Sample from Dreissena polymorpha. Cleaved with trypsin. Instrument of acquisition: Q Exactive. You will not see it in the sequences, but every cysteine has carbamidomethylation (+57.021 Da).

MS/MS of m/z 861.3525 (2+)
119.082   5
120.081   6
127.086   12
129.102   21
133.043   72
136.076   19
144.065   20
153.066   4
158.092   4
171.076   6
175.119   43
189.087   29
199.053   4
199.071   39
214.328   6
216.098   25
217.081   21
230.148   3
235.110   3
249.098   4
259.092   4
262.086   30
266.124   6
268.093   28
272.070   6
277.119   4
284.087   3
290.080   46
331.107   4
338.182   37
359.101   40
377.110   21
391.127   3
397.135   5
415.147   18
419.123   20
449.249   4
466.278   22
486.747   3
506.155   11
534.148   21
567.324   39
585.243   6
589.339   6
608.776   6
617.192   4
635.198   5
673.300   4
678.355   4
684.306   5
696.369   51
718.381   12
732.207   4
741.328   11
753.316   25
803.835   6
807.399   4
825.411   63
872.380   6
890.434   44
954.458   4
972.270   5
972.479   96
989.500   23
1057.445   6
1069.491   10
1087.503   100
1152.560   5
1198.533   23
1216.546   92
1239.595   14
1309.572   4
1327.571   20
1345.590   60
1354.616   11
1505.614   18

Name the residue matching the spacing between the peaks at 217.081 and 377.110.
The distance between the peaks is 160.029, which fits the residue mass of cysteine (C) with carbamidomethylation, 160.031.

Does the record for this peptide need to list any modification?
Modifications to report: none.

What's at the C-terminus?
It is arginine (R).

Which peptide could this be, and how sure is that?
1. DTCEEDFEETKYR	0.99

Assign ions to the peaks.
1087.503 y8 | 972.479 y7 | 1216.546 y9 | 133.043 immonium C(cam) | 825.411 y6 | 1345.590 y10 | 696.369 y5 | 290.080 internal-CE | 175.119 y1 | 359.101 b3-H2O | 199.071 b2-H2O | 567.324 y4 | 338.182 y2 | 262.086 internal-TC | 189.087 a2 | 753.316 y11++ | 1198.533 y9-H2O | 466.278 y3 | 217.081 b2 | 534.148 internal-CEED | 377.110 b3 | 1327.571 y10-H2O | 419.123 internal-CEE | 136.076 immonium Y | 1505.614 y11 | 506.155 b4 | 1069.491 y8-H2O | 120.081 immonium F | 608.776 y9++ | 803.835 y12++ | 272.070 internal-CE-H2O | 635.198 b5 | 678.355 y5-H2O | 954.458 y7-H2O | 807.399 y6-H2O | 449.249 y3-NH3 | 673.300 y10++ | 259.092 internal-EE | 158.092 y1-NH3 | 732.207 b6-H2O | 617.192 b5-H2O | 277.119 internal-FE | 486.747 y7++ | 230.148 internal-TK | 391.127 internal-TCE